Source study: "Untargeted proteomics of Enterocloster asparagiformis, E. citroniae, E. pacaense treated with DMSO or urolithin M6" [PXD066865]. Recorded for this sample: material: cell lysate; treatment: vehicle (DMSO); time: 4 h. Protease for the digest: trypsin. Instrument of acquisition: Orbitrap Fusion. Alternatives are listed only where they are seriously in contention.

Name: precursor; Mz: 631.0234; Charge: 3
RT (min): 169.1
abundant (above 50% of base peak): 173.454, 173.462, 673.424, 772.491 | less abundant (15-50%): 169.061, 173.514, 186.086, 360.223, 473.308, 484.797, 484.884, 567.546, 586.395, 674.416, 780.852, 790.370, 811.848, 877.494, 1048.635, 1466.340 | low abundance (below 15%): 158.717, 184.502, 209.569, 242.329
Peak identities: y3 360.223, y4 473.308, y5 586.395, y6 673.424, y7 772.491, y9 1048.635, b2 186.086, b2-NH3 169.061
Sequence: GQTLDSLQYLVSLIVNK
Conf.: 90%
Alternatives: none
Elemental formula: C85H143N21O27 | Precursor neutral mass: 1890.048 Da | Residues whose order the peaks leave open: G1-Q2, T3-Q8, Y9-L10, V15-K17